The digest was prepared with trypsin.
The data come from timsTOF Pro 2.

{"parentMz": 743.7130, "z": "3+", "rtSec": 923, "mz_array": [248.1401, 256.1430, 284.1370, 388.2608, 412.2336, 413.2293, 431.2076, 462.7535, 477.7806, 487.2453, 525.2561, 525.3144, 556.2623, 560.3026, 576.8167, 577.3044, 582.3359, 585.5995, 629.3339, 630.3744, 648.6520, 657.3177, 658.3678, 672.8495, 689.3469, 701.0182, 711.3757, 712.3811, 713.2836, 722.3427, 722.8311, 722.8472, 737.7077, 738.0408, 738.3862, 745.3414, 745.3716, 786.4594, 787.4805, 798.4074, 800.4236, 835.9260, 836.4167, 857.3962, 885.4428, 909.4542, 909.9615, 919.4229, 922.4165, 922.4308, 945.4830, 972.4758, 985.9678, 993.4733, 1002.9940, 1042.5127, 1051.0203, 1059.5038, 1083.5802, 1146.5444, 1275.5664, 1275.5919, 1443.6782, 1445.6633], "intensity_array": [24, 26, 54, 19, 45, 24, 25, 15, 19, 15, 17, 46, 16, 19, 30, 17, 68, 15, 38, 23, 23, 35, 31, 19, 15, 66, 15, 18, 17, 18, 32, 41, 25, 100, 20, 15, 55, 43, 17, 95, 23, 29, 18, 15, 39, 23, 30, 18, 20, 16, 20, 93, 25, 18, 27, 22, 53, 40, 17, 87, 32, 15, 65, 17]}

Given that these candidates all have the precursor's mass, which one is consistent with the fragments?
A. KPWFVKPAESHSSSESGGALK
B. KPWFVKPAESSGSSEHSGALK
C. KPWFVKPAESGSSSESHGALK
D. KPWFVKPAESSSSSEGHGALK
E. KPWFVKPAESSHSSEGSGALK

KPWFVKPAESSSSSEGHGALK, choice D.

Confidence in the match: 0.99
Assignments:
- internal-PW-CO, 256.1430
- internal-PW, 284.1370
- y4, 388.2608
- b3, 412.2336
- internal-PWF, 431.2076
- b8 2+, 477.7806
- y5, 525.3144
- b10-H2O 2+, 576.8167
- b10-NH3 2+, 577.3044
- y6, 582.3359
- b11 2+, 629.3339
- a5, 630.3744
- b5, 658.3678
- b12 2+, 672.8495
- y20 3+, 701.0182
- y7, 711.3757
- y15 2+, 722.3427
- precursor-H2O 3+, 737.7077
- precursor-NH3 3+, 738.0408
- b6, 786.4594
- y8, 798.4074
- y17 2+, 835.9260
- y9, 885.4428
- y18 2+, 909.4542
- y18 2+ isotope, 909.9615
- y10, 972.4758
- y19-H2O 2+, 993.4733
- y20-NH3 2+, 1042.5127
- y20 2+, 1051.0203
- y11, 1059.5038
- b9, 1083.5802
- y12, 1146.5444
- y13, 1275.5919
- y15, 1443.6782